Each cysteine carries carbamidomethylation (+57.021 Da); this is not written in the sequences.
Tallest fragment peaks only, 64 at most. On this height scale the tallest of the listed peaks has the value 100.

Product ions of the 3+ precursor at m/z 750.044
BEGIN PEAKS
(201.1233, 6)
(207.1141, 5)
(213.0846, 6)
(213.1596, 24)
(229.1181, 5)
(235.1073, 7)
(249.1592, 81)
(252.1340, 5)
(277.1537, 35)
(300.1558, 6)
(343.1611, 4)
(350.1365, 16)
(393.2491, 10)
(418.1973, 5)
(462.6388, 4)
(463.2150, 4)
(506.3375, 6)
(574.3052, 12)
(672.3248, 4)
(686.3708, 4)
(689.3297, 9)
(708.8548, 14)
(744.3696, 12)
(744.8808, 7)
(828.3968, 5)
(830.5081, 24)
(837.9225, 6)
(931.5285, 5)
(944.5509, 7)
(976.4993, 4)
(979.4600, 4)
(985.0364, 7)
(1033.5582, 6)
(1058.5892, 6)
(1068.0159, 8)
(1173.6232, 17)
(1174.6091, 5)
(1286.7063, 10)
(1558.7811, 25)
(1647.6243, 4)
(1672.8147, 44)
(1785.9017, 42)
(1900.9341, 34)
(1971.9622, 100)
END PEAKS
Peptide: LYADLNAAGVETILDDRNER
Estimated confidence: very high
Modifications: none | Monoisotopic mass: 2247.1131 Da | Cleavages seen: 11 of 19 | Source protein: Proline--tRNA ligase (proS, B1XP53) | Location: 523-542 | Order not fixed by the main ion series: G9-D15, N18-R20
What each peak is:
BEGIN PEAKS
(201.1233, 6) = int DL-28
(207.1141, 5) = int YA-28
(213.0846, 6) = n/a
(213.1596, 24) = n/a
(229.1181, 5) = int DL
(235.1073, 7) = int YA
(249.1592, 81) = a2
(252.1340, 5) = n/a
(277.1537, 35) = b2
(300.1558, 6) = int ADL
(343.1611, 4) = int DLN
(350.1365, 16) = n/a
(393.2491, 10) = n/a
(418.1973, 5) = y3
(462.6388, 4) = n/a
(463.2150, 4) = b4
(506.3375, 6) = n/a
(574.3052, 12) = y4
(672.3248, 4) = b6-18
(686.3708, 4) = n/a
(689.3297, 9) = y5
(708.8548, 14) = y12(2+)
(744.3696, 12) = y13(2+)
(744.8808, 7) = n/a
(828.3968, 5) = y15-17(2+)
(830.5081, 24) = n/a
(837.9225, 6) = n/a
(931.5285, 5) = n/a
(944.5509, 7) = n/a
(976.4993, 4) = n/a
(979.4600, 4) = n/a
(985.0364, 7) = n/a
(1033.5582, 6) = n/a
(1058.5892, 6) = n/a
(1068.0159, 8) = y19(2+)
(1173.6232, 17) = n/a
(1174.6091, 5) = n/a
(1286.7063, 10) = n/a
(1558.7811, 25) = y14
(1647.6243, 4) = n/a
(1672.8147, 44) = y15
(1785.9017, 42) = y16
(1900.9341, 34) = y17
(1971.9622, 100) = y18
END PEAKS

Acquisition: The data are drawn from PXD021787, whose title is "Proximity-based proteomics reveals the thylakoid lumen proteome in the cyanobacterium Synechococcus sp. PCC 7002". Species listed for the study: Synechococcus sp. and Picosynechococcus sp. PCC 7002. APEX2 proximity labelling was used to map the thylakoid lumen proteome of the cyanobacterium Synechococcus sp. PCC 7002. Biotinylated proteins from cells expressing lumen-targeted PsbU-APEX2 were compared with those from cells expressing cytoplasmic GFP-APEX2 (two independent samples each) by label-free proteomics. Sample conditions: strain: PCC 7002; material: cells; medium: A+ medium, 37 °C, continuous light; treatment: biotin-phenol 2.5 mM 30 min then H2O2 10 mM 1 min (APEX2 labelling); extract: streptavidin enrichment of biotinylated proteins, on-bead trypsin digest. The digesting enzyme was trypsin. Instrument | Q Exactive HF-X. Fragment peaks have been charge-reduced to 1+ wherever their charge could be determined.